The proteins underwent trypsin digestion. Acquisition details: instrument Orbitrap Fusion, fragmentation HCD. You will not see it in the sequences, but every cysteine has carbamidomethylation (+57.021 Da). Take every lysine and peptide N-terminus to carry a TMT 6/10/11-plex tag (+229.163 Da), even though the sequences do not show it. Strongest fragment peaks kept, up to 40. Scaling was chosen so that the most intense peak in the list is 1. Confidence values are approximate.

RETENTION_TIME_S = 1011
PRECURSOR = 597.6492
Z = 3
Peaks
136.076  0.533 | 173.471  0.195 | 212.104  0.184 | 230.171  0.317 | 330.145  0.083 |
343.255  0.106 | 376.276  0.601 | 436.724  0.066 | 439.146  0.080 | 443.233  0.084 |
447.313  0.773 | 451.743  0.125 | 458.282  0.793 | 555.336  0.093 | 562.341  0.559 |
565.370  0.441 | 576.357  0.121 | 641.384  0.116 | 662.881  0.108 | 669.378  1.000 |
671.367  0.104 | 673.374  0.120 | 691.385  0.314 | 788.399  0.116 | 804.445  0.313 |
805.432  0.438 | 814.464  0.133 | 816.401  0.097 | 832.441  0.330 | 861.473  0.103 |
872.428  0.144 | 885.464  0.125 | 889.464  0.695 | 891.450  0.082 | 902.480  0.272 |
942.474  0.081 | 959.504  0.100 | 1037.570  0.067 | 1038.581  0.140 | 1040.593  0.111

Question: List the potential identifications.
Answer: LDPNYGPNEDAK
Estimated confidence: 99%
Close rivals: none

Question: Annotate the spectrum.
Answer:
376.276,y1
447.313,y2
562.341,y3
691.385,y4
805.432,y5
902.480,y6
451.743,y6 2+
959.504,y7
343.255,b1
458.282,b2
555.336,b3
669.378,b4
832.441,b5
889.464,b6
673.374,y4-H2O
788.399,y5-NH3
443.233,y6-NH3 2+
942.474,y7-NH3
872.428,b6-NH3
641.384,a4
804.445,a5
861.473,a6
212.104,internal PN
136.076,imm Y
230.171,whole tag